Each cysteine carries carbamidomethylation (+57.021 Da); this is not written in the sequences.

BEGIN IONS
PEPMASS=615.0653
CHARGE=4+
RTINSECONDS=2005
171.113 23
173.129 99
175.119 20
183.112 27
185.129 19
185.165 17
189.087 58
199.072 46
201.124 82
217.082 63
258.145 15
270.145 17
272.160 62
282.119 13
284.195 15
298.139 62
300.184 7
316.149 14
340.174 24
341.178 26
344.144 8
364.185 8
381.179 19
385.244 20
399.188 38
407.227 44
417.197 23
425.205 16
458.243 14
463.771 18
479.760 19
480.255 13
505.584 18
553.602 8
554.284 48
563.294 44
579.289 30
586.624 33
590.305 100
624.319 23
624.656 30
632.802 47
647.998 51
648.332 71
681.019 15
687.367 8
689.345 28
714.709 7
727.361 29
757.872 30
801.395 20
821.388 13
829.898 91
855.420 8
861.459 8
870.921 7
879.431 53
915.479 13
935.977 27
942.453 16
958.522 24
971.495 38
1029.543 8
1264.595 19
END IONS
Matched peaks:
mz,ion
175.12,y1
590.31,y5
727.36,y6
364.19,y6^2
855.42,y7
942.45,y8
1264.60,y12
632.80,y12^2
689.35,y13^2
757.87,y14^2
505.58,y14^3
801.40,y15^2
829.90,y16^2
553.60,y16^3
879.43,y17^2
586.62,y17^3
935.98,y18^2
624.32,y18^3
971.50,y19^2
648.00,y19^3
681.02,y20^3
714.71,y21^3
217.08,b2
316.15,b3
417.20,b4
821.39,y16-NH3^2
870.92,y17-NH3^2
199.07,b2-H2O
298.14,b3-H2O
399.19,b4-H2O
189.09,a2
171.11,internal-VA
173.13,internal-TV-CO
183.11,internal-TV-H2O
185.13,internal-AL
201.12,internal-TV
272.16,internal-TVA
282.12,internal-GSH
284.20,internal-VAL
385.24,internal-TVAL
624.66,y18^3 isotope
648.33,y19^3 isotope
Top candidate: DTVTVALVGSHLGGAHSQHPFGNR (prob. 99%)
Modified residues: none | Molecular formula: C106H165N35O33 | Bond coverage: 16 of 23 | Organism: Myxococcus xanthus | Neutral mass: 2456.232 Da | Order not shown by the fragments: D1-T2, G13-H16, P20-N23

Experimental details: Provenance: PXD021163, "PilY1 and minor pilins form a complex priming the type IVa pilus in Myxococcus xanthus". The sample originates from Myxococcus xanthus DK 1622. Experimental condition: strain: DK1622 derivative. Cleaved with trypsin. MS/MS acquired on Q Exactive.